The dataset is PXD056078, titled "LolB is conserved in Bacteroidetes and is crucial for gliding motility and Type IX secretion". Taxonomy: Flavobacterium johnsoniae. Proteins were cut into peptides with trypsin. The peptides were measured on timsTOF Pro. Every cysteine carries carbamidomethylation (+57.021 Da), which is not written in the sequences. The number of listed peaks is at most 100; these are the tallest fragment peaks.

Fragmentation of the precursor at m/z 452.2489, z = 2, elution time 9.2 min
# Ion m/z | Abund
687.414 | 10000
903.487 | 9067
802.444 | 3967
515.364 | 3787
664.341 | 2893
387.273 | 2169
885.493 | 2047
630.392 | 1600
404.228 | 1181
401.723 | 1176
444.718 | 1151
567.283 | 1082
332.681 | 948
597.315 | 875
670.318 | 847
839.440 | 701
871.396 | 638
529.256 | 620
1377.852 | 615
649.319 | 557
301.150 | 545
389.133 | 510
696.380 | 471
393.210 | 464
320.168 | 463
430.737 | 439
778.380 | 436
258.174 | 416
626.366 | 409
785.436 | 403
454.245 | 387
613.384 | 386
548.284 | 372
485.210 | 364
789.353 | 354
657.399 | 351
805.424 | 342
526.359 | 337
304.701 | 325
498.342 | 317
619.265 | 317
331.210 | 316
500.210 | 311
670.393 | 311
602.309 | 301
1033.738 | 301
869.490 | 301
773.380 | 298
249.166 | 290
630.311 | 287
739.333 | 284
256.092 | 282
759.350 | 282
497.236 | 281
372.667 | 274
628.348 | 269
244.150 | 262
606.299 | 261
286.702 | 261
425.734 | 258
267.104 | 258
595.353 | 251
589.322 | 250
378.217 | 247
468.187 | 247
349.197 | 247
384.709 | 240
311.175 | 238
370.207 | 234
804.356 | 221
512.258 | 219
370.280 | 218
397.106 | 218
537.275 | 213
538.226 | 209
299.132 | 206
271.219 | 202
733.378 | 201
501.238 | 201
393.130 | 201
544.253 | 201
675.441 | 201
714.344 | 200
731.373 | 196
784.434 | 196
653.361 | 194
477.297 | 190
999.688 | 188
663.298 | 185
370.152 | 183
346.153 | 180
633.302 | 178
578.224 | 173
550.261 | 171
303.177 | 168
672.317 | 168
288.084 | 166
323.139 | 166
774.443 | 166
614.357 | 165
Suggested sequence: TDGDKIVR [near certain]
Precursor mass error: +1.2 ppm; Explained intensity: 51%; Bond coverage: 6 of 7; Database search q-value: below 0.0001; Observed mass: 902.483 Da; Stretches of unproven order: V7-R8
Peak identities: 256.092: b3-H2O, 288.084: internal DGD, 301.150: internal GDK, 387.273: y3, 389.133: b4, 393.210: y7-NH3++, 401.723: y7++, 498.342: y4-NH3, 515.364: y4, 630.311: b6, 630.392: y5, 670.393: y6-NH3, 687.414: y6, 784.434: y7-H2O, 802.444: y7, 903.487: parent